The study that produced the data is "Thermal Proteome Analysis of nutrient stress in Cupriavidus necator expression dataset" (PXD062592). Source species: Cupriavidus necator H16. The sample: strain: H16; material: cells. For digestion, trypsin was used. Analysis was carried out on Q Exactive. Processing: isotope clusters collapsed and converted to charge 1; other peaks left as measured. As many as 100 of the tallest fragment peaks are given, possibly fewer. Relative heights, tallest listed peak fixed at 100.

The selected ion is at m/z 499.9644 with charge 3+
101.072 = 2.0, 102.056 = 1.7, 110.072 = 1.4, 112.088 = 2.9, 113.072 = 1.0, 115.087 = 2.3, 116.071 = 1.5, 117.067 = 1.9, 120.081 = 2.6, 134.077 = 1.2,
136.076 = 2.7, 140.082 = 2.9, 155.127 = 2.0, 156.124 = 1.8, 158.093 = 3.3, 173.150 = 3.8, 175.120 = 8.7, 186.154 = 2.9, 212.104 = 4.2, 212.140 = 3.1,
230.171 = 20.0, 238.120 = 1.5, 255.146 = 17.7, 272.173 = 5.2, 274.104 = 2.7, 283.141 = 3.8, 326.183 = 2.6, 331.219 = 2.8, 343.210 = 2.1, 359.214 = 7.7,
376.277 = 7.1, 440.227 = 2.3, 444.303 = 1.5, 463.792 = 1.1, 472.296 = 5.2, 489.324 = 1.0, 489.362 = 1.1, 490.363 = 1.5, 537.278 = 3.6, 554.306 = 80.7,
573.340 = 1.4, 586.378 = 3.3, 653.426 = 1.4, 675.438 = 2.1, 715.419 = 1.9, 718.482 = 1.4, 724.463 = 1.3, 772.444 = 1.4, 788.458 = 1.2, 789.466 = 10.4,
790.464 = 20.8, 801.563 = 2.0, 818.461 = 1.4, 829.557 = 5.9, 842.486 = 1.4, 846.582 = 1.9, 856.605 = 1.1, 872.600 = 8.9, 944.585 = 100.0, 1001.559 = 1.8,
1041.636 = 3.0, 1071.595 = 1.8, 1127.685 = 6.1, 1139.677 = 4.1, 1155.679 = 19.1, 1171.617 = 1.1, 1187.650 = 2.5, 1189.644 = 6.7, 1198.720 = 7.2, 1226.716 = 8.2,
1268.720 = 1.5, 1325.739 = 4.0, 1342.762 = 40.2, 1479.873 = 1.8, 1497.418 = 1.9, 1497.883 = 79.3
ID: [TMT6plex]-EIK[TMT6plex]DPNAPR (prob. 99%)
Modifications: a TMT 6/10/11-plex tag on the N-terminus and a TMT 6/10/11-plex tag on K3
Formula: C60[13C]8H114N16[15N]2O19
Explained intensity: 71%
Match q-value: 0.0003
Organism: Cupriavidus necator
Termini: one end was not made by the enzyme
Peaks accounted for: 102.06 [imm E] | 112.09 [imm R-NH3] | 158.09 [y1-NH3] | 175.12 [y1] | 212.10 [int(PN)] | 230.17 [tag ion] | 255.15 [y2-NH3] | 272.17 [y2] | 283.14 [int(PNA)] | 326.18 [y3-NH3] | 331.22 [a1] | 343.21 [y3] | 359.21 [b1] | 440.23 [y4-NH3] | 444.30 [a2] | 463.79 [b4-H2O++] | 472.30 [b2] | 537.28 [y5-NH3] | 554.31 [y5] | 586.38 [int(IK[TMT6plex]D)] | 801.56 [a3] | 829.56 [b3] | 944.59 [b4] | 1041.64 [b5] | 1127.69 [a6] | 1139.68 [y8] | 1155.68 [b6] | 1198.72 [a7] | 1226.72 [b7] | 1497.88 [precursor]